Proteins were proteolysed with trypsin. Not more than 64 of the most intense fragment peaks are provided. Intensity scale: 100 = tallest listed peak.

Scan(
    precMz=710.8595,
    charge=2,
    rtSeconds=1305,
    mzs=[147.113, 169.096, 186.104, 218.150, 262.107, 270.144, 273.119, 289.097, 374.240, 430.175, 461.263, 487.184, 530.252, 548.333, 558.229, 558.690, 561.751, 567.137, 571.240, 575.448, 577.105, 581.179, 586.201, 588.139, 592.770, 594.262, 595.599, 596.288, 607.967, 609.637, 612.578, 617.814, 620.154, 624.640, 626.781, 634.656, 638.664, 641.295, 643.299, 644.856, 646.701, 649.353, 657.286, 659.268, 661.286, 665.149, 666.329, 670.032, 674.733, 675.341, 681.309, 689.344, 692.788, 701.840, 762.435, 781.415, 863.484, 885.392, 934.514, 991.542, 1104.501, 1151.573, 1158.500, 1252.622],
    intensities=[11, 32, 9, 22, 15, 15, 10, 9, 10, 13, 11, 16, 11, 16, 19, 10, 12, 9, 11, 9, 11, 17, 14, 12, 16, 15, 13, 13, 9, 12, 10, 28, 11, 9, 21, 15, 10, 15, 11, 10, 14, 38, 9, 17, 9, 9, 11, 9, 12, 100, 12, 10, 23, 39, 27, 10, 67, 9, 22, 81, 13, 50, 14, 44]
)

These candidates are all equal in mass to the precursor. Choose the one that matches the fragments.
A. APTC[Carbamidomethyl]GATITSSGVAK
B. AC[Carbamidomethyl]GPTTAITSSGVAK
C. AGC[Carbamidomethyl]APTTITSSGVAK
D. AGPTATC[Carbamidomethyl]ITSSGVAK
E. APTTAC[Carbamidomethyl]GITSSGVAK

Answer: A

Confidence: 99%
Marked peaks:
147.113,y1
218.150,y2
374.240,y4
649.353,y7
762.435,y8
863.484,y9
934.514,y10
991.542,y11
1151.573,y12
1252.622,y13
675.341,y14^2+
169.096,b2
270.144,b3
430.175,b4
558.229,b6
1104.501,b12
617.814,y13-H2O^2+
666.329,y14-H2O^2+
289.097,internal-C[Carbamidomethyl]GA